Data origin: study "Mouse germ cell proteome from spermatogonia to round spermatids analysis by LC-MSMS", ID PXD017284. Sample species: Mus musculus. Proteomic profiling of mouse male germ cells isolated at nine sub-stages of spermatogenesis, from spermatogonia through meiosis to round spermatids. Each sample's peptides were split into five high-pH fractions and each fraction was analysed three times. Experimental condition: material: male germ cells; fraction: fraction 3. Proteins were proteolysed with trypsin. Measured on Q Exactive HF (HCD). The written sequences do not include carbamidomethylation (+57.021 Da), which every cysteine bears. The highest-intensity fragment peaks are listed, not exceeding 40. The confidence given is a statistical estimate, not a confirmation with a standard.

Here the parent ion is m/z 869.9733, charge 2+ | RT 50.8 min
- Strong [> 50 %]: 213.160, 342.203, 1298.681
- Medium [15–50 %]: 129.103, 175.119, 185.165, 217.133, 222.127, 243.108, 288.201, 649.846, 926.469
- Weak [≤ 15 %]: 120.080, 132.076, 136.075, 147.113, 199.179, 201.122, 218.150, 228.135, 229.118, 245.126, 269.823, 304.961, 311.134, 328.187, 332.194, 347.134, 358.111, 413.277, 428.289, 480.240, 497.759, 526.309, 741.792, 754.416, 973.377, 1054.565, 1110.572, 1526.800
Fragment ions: y1 175.12, y2 288.20, y4 526.31, y6 754.42, y8 926.47, y9 1054.57, y11 1298.68, y11 2+ 649.85, y13 1526.80, b2 213.16, b3 342.20, a2 185.17, internal VE-CO 201.12, internal PF-CO 217.13, internal VE 229.12, internal PF 245.13, internal VEV 328.19, imm. F 120.08
Interpretation: IVEVPFKGDVEHTIR (99%)
Precursor mass error: -5.4 ppm
Intensity explained: 73%
Protein match: GMP reductase 2 (Gmpr2, Q99L27)
Location: 292-306
Species: Mus musculus
Measured neutral mass: 1737.932 Da
Residues whose order the peaks leave open: I1-V2, P5-F6, G8-D9, V10-E11, H12-T13